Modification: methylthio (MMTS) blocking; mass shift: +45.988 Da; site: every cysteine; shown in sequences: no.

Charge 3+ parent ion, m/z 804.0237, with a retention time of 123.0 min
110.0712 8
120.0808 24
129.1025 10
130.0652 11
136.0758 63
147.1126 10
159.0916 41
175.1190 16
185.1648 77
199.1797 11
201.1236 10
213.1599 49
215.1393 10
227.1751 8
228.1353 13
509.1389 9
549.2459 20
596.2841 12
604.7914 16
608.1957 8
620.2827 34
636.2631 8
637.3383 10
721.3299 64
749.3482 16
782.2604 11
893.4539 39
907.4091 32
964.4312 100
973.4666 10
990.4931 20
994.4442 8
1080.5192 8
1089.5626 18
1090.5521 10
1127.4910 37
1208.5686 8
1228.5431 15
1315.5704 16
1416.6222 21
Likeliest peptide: LVSSPCCIVTSTYGWTANMER (99%)
Chemical formula: C101H160N26O32S5; Error: +8.2 ppm; Bond coverage: 11 of 20; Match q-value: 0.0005; Observed mass: 2409.049 Da; Order taken from the database: L1-V2, S3-V9, N18-E20
Peak annotations: {"175.1190": "y1", "549.2459": "y4", "620.2827": "y5", "721.3299": "y6", "907.4091": "y7", "964.4312": "y8", "1127.4910": "y9", "1228.5431": "y10", "1315.5704": "y11", "1416.6222": "y12", "213.1599": "b2", "749.3482": "y13-H2O 2+", "185.1648": "a2", "201.1236": "internal-VT", "509.1389": "internal-PCCI", "136.0758": "immonium Y", "159.0916": "immonium W"}

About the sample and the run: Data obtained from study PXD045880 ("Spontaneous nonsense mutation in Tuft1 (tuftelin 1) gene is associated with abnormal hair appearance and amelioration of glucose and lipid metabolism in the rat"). The sample was obtained from Rattus norvegicus. Sample conditions: strain: BXH6 recombinant inbred; material: liver; genotype: wild type. Cleaved with trypsin. Spectra from Orbitrap Exploris 480, fragmentation method HCD.